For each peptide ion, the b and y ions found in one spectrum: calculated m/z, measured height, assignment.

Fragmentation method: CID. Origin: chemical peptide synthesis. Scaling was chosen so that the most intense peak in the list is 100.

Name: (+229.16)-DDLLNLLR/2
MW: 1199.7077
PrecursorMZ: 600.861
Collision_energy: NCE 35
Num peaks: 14
175.119 10 y1
288.203 4 y2
345.197 23 b1
401.287 8 y3
460.224 100 b2
515.330 6 y4
573.308 27 b3
628.414 8 y5
686.392 21 b4
741.498 98 y6
800.435 53 b5
856.525 29 y7
913.519 49 b6
1026.603 39 b7

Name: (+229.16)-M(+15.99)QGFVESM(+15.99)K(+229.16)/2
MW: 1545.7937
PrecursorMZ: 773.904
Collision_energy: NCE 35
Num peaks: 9
376.276 1 y1
610.343 2 y3
709.354 100 b4
739.386 1 y4
808.422 1 b5
838.454 1 y5
937.465 2 b6
1042.544 1 y7
1170.603 1 y8

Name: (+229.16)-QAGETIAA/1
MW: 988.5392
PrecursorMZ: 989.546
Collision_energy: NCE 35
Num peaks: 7
358.229 12 b1
429.266 9 b2
486.287 6 b3
615.330 36 b4
716.378 55 b5
829.462 96 b6
900.499 100 b7

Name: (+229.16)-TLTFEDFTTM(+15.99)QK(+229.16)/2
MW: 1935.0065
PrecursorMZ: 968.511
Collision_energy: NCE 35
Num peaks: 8
376.276 1 y1
444.302 1 b2
545.350 2 b3
821.461 3 b5
936.488 100 b6
1000.534 3 y6
1083.556 1 b7
1115.560 1 y7

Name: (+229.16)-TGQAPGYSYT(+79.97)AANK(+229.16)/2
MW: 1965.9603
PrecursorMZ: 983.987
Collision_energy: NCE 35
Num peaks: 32
331.218 20 b1
376.276 46 y1
388.239 10 b2
490.319 12 y2
516.298 28 b3
532.255 2 y7(2+)
561.356 21 y3
587.335 48 b4
613.786 6 y8(2+)
632.393 69 y4
642.297 23 y9(2+)
684.388 5 b5
690.824 6 y10(2+)
726.342 2 y11(2+)
741.409 79 b6
790.371 6 y12(2+)
813.407 12 y5
818.882 3 y13(2+)
904.473 100 b7
976.470 4 y6
991.505 6 b8
1063.502 42 y7
1154.568 5 b9
1226.566 57 y8
1283.587 15 y9
1335.582 2 b10
1380.640 25 y10
1406.619 2 b11
1451.677 4 y11
1477.656 4 b12
1591.699 11 b13
1636.757 4 y13

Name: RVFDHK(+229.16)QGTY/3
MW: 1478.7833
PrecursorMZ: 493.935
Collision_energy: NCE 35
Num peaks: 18
182.081 9 y1
283.129 6 y2
328.169 18 b5(2+)
340.150 3 y3
403.245 15 b3
413.237 9 y5(2+)
468.209 15 y4
481.766 31 y6(2+)
506.798 100 b6(2+)
518.272 37 b4
539.280 1 y7(2+)
570.827 38 b7(2+)
599.338 19 b8(2+)
612.814 3 y8(2+)
649.862 9 b9(2+)
655.331 6 b5
662.348 9 y9(2+)
825.467 7 y5

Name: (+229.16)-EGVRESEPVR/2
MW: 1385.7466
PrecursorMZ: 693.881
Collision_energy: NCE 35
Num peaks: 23
274.187 1 y2
359.213 17 b1
371.240 65 y3
400.727 2 b5(2+)
416.234 1 b2
436.733 4 y7(2+)
444.243 3 b6(2+)
500.283 7 y4
508.764 18 b7(2+)
515.303 100 b3
557.291 14 b8(2+)
587.315 48 y5
606.825 39 b9(2+)
671.404 40 b4
716.357 8 y6
800.446 21 b5
872.458 7 y7
887.478 9 b6
971.527 4 y8
1016.521 90 b7
1028.548 7 y9
1113.574 1 b8
1212.642 33 b9

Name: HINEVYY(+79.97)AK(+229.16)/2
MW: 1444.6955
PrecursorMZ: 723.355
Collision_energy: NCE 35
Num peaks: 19
251.150 22 b2
365.193 3 b3
376.276 19 y1
427.207 2 y4(2+)
447.313 17 y2
476.741 5 y5(2+)
494.236 22 b4
593.304 40 b5
598.284 1 y7(2+)
654.826 4 y8(2+)
690.343 48 y3
756.367 17 b6
853.406 100 y4
952.474 42 y5
999.397 12 b7
1070.434 11 b8
1081.517 7 y6
1195.560 76 y7
1308.644 4 y8

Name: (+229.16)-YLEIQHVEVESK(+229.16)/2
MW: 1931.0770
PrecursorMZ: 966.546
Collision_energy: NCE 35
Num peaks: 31
376.276 15 y1
393.234 27 b1
463.308 43 y2
506.318 24 b2
507.285 8 b6(2+)
528.798 3 y7(2+)
556.819 1 b7(2+)
592.350 35 y3
592.827 9 y8(2+)
621.340 7 b8(2+)
635.360 100 b3
649.369 6 y9(2+)
670.874 2 b9(2+)
691.419 49 y4
748.444 67 b4
770.433 15 y11(2+)
778.912 4 b11(2+)
820.461 83 y5
876.503 98 b5
919.530 56 y6
1013.562 62 b6
1056.589 98 y7
1112.630 41 b7
1184.647 46 y8
1241.673 38 b8
1297.731 42 y9
1340.741 25 b9
1426.774 29 y10
1469.784 23 b10
1539.858 18 y11
1556.816 5 b11

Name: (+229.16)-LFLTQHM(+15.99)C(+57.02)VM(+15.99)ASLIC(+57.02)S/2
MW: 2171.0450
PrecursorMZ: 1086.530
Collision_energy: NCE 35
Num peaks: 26
343.254 3 b1
490.323 7 b2
603.407 7 b3
670.777 2 y11(2+)
688.357 18 b9(2+)
704.454 7 b4
761.875 18 b10(2+)
797.353 18 y7
832.513 47 b5
840.909 17 b12(2+)
841.872 10 y14(2+)
896.422 5 y8
897.451 47 b13(2+)
953.993 100 b14(2+)
969.572 33 b6
1034.009 37 b15(2+)
1056.452 52 y9
1116.607 3 b7
1203.488 5 y10
1276.638 5 b8
1340.547 2 y11
1375.706 15 b9
1522.742 5 b10
1569.653 5 y13
1593.779 3 b11
1680.811 2 b12

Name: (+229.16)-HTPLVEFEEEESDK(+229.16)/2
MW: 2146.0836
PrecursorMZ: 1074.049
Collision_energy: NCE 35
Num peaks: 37
367.229 18 b1
376.276 65 y1
468.277 49 b2
491.303 5 y2
547.756 1 y7(2+)
565.330 2 b3
578.335 22 y3
591.821 5 b8(2+)
656.343 1 b9(2+)
678.414 18 b4
685.812 4 y9(2+)
707.377 20 y4
735.346 1 y10(2+)
777.482 20 b5
785.385 2 b11(2+)
791.888 2 y11(2+)
828.901 2 b12(2+)
836.420 20 y5
840.414 2 y12(2+)
886.415 2 b13(2+)
890.938 3 y13(2+)
906.525 27 b6
965.462 23 y6
1053.593 9 b7
1094.505 12 y7
1182.636 13 b8
1241.573 41 y8
1311.678 12 b9
1370.616 42 y9
1440.721 11 b10
1469.684 17 y10
1569.763 12 b11
1582.769 6 y11
1656.795 1 b12
1679.821 100 y12
1771.822 44 b13
1780.869 34 y13

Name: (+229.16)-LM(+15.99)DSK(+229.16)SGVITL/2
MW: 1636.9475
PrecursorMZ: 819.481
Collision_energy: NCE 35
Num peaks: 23
343.254 9 b1
445.302 1 y4
490.290 3 b2
502.324 1 y5
525.307 4 b5(2+)
568.823 7 b6(2+)
574.840 2 y9(2+)
589.356 2 y6
597.334 16 b7(2+)
605.317 61 b3
646.868 73 b8(2+)
648.358 3 y10(2+)
692.349 2 b4
703.410 98 b9(2+)
753.934 76 b10(2+)
946.613 4 y7
1033.646 100 y8
1049.607 2 b5
1136.639 1 b6
1148.672 7 y9
1292.728 3 b8
1295.708 6 y10
1405.812 1 b9